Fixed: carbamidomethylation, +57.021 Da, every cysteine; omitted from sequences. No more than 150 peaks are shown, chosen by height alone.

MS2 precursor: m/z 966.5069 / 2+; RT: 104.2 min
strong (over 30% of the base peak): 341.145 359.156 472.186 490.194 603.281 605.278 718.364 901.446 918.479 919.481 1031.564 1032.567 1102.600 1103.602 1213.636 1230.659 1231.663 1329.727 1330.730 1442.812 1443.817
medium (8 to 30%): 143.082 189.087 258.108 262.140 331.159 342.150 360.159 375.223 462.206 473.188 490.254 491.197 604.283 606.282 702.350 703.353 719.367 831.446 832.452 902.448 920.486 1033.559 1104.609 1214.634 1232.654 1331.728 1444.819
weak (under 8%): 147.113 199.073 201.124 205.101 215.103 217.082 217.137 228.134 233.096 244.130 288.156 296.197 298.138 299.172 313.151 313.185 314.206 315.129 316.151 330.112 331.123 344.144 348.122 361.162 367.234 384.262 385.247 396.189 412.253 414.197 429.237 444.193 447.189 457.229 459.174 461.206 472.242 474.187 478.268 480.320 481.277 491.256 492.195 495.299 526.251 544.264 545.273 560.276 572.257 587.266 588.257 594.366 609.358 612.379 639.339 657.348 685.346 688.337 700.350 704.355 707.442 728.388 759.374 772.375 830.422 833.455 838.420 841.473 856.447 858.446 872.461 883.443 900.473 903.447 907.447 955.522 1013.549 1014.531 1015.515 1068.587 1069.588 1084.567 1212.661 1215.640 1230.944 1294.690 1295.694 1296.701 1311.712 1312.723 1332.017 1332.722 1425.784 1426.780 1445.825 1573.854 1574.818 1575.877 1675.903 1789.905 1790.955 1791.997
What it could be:
  (carb)-VDTMIVQAISLLDDLDK (prob. 99%)
Modifications: carbamylation on the N-terminus; Calculated monoisotopic mass: 1930.9921 Da; Precursor mass error: +3.7 ppm; Explained intensity: 90%; Bonds covered: 16 of 16; Source protein: Nucleolar protein 58 (NOP58, Q9Y2X3); Protein's organism: Homo sapiens; Precursor neutral mass: 1930.999 Da
Peak identities: 359.156 = b3, 490.194 = b4, 341.145 = b3-H2O, 472.186 = b4-H2O, 918.479 = y8, 1329.727 = y12, 603.281 = b5, 1330.730 = y12 13C, 1102.600 = y10, 1031.564 = y9, 1230.659 = y11, 605.278 = y5, 919.481 = y8 13C, 901.446 = b8, 1442.812 = y13, 718.364 = y6, 1443.817 = y13 13C, 1231.663 = y11 13C, 1213.636 = y11-NH3, 1103.602 = y10 13C, 1032.567 = y9 13C, 702.350 = b6, 1214.634 = y11-NH3 13C, 831.446 = y7, 491.197 = b4 13C, 902.448 = b8 13C, 1331.728 = y12 13C2, 604.283 = b5 13C, 258.108 = b2, 473.188 = b4-H2O 13C, 490.254 = y4, 360.159 = b3 13C, 342.150 = b3-H2O 13C, 719.367 = y6 13C, 1444.819 = y13 13C2, 832.452 = y7 13C, 375.223 = y3, 262.140 = y2, 606.282 = y5 13C, 143.082 = b1, 1104.609 = y10 13C2, 920.486 = y8 13C2, 703.353 = b6 13C, 331.159 = a3, 462.206 = a4, 189.087 = int DT-CO, 903.447 = b8 13C2, 1215.640 = y11-NH3 13C2, 1573.854 = y14, 412.253 = int IVQA, 344.144 = int LDD, 330.112 = int DTM-H2O, 461.206 = int DTMI, 348.122 = int DTM, 1332.722 = y12 13C3, 900.473 = y8-H2O, 299.172 = int VQA, 474.187 = b4-H2O 13C2, 704.355 = b6 13C2, 147.113 = y1, 491.256 = y4 13C, 459.174 = int DDLD, 472.242 = y4-H2O, 457.229 = int LLDD, 1425.784 = y13-NH3, 883.443 = b8-H2O, 429.237 = int SLLD, 201.124 = int IS, 587.266 = y5-H2O, 217.082 = int DT, 1311.712 = y12-H2O, 1426.780 = y13-NH3 13C, 1445.825 = y13 13C3, 313.185 = int QAI, 385.247 = int AISL, 833.455 = y7 13C2, 1014.531 = b9, 228.134 = int VQ, 296.197 = int ISL-H2O, 205.101 = int TM-CO, 233.096 = int TM, 314.206 = int ISL, 1013.549 = y9-H2O, 361.162 = b3 13C2, 1312.723 = y12-H2O 13C, 588.257 = y5-NH3, 199.073 = int DT-H2O, 244.130 = y2-H2O, 700.350 = y6-H2O

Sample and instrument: Species: Homo sapiens. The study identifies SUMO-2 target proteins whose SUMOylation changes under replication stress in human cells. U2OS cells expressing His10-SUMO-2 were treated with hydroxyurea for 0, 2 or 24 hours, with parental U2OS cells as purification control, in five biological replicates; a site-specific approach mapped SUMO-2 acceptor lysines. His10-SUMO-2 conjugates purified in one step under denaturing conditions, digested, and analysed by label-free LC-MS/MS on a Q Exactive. Conditions of this sample: strain: U2OS; treatment: hydroxyurea; time: 24 h; extract: His10-SUMO-2 conjugate purification (denaturing). Digestion enzyme: trypsin. These are HCD spectra.